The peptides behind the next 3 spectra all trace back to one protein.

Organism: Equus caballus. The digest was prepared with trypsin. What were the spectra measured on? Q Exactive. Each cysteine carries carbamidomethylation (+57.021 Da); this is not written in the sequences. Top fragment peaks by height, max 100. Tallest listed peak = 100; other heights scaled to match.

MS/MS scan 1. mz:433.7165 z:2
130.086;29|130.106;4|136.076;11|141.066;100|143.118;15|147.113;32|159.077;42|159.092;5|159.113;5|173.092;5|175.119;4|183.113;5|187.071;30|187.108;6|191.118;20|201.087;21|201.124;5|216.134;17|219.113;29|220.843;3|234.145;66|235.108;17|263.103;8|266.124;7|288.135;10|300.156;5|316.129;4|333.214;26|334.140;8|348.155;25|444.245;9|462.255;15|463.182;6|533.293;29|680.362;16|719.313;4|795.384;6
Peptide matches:
1) ADFAEVSK	99%
Assigned peaks:
- y1-NH3, 130.09
- y1, 147.11
- a2, 159.08
- int. VS-CO, 159.11
- int. AE-CO, 173.09
- b2, 187.07
- int. VS, 187.11
- int. FA-CO, 191.12
- int. AE, 201.09
- y2-H2O, 216.13
- int. FA, 219.11
- y2, 234.15
- int. DF-CO, 235.11
- int. DF, 263.10
- int. AEV, 300.16
- b3-H2O, 316.13
- y3, 333.21
- b3, 334.14
- int. FAE, 348.16
- y4-H2O, 444.25
- y4, 462.26
- int. DFAE, 463.18
- y5, 533.29
- y6, 680.36
- y7, 795.38

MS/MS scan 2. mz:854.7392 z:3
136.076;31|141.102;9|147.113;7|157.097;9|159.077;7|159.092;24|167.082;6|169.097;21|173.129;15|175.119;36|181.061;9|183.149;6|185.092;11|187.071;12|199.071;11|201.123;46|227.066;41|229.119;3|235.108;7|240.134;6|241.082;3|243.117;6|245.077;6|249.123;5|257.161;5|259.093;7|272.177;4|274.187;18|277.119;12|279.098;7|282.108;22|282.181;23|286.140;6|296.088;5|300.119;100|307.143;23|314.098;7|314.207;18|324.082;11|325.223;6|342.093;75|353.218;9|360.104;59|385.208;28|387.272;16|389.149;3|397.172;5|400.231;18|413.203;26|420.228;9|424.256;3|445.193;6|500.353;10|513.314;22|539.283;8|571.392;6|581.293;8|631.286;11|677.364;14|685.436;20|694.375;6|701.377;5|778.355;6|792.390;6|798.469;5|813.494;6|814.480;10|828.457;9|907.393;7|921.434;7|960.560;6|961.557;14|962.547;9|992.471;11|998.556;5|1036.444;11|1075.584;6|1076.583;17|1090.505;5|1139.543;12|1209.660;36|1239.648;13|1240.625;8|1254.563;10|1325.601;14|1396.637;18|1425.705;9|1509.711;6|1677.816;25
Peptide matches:
1) EDDLPSDLPALAADFAEDKEICK	99%
Assigned peaks:
- y1, 147.11
- b2-H2O, 227.07
- b2, 245.08
- int. PSD-H2O, 282.11
- int. LPA, 282.18
- int. PSD, 300.12
- y2, 307.14
- b3-H2O, 342.09
- int. PALA, 353.22
- b3, 360.10
- int. DLPS, 413.20
- y3, 420.23
- int. PALAA, 424.26
- int. PALAAD, 539.28
- int. PSDLPA, 581.29
- y5, 677.36
- y6, 792.39
- y7, 921.43
- y8, 992.47
- y9, 1139.54
- y10, 1254.56
- y11, 1325.60
- y12, 1396.64
- y13, 1509.71
- y15, 1677.82
Probable co-eluting peptide: KNCDLFEEVGEYDFQNALIVR (3+), giving y1 175.12, y2 274.19, y3 387.27, y4 500.35, y5 571.39, b5 631.29, y6 685.44, b6 778.36, y7 813.49, b7 907.39, y8 960.56, b8 1036.44, y9 1075.58

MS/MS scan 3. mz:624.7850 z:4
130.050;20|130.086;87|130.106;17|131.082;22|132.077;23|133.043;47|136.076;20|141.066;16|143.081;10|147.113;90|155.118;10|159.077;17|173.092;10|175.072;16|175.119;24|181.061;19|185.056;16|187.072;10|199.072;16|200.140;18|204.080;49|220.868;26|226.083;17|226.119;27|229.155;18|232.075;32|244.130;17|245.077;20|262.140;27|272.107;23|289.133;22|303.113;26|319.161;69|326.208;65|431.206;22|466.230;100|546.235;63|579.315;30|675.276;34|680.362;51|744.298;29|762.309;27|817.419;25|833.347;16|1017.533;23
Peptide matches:
1) KCAADESAENCDKSLHTLFGDK	99%
Assigned peaks:
- y1-NH3, 130.09
- int. SA-CO, 131.08
- imm C(cam), 133.04
- int. SA-H2O, 141.07
- int. AA, 143.08
- y1, 147.11
- int. SA, 159.08
- int. AD, 187.07
- int. CA-CO, 204.08
- int. CA, 232.08
- y2-H2O, 244.13
- int. DE, 245.08
- y2, 262.14
- b2-NH3, 272.11
- b2, 289.13
- int. CAA, 303.11
- y3, 319.16
- b4, 431.21
- y4, 466.23
- b5, 546.24
- y5, 579.32
- b6, 675.28
- y6, 680.36
- b7-H2O, 744.30
- b7, 762.31
- y7, 817.42
- b8, 833.35
- y9, 1017.53

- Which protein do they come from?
  Albumin (ALB, P35747).

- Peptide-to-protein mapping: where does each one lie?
  KCAADESAENCDKSLHTLFGDK (76-97), ADFAEVSK (249-256), EDDLPSDLPALAADFAEDKEICK (318-340).

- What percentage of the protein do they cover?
  Coverage = 53/607 residues = 9%.